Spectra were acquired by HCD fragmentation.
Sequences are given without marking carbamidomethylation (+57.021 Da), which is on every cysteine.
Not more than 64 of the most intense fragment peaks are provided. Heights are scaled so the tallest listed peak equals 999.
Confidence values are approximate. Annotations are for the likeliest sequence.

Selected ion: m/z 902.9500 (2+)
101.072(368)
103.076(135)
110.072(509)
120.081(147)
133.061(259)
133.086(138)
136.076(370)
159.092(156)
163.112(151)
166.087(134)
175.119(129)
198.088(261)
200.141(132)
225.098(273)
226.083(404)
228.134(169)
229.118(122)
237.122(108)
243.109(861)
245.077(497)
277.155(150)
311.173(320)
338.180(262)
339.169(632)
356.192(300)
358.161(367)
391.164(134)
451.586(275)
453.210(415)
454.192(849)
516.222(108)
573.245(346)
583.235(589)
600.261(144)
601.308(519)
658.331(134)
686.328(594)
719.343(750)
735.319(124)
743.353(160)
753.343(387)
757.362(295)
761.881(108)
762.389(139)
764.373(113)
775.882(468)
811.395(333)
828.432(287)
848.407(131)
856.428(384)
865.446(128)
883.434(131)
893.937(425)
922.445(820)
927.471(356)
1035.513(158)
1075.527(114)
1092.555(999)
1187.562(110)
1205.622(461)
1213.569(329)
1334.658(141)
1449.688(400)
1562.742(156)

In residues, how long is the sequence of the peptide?
It contains 16 residues.

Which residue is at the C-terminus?
Phenylalanine (F)

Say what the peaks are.
101.072 is a1, 110.072 is Imm-H, 120.081 is Imm-F, 136.076 is Imm-Y, 166.087 is y1, 200.141 is NL-CO internal, 225.098 is b2-H2O, 226.083 is b2-NH3, 228.134 is NL internal, 229.118 is LD internal, 237.122 is y2, 243.109 is b2, 245.077 is DE internal, 338.180 is b3-H2O, 339.169 is b3-NH3, 356.192 is b3, 358.161 is LDE internal, 453.210 is b4-H2O, 454.192 is b4-NH3, 516.222 is TYHN internal, 583.235 is b5-NH3, 600.261 is b5, 601.308 is y5, 719.343 is b13-H2O++, 753.343 is b7-NH3, 764.373 is y6, 775.882 is b14-H2O++, 811.395 is b15-H2O++, 848.407 is y7-NH3, 865.446 is b8-H2O, 883.434 is b8, 893.937 is p-H2O++, 922.445 is y8, 1035.513 is y9, 1075.527 is y10-NH3, 1092.555 is y10, 1187.562 is b11-NH3, 1205.622 is y11, 1334.658 is y12, 1449.688 is y13

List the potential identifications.
  QNLDELGIGTYHNIAF (confident, 99%)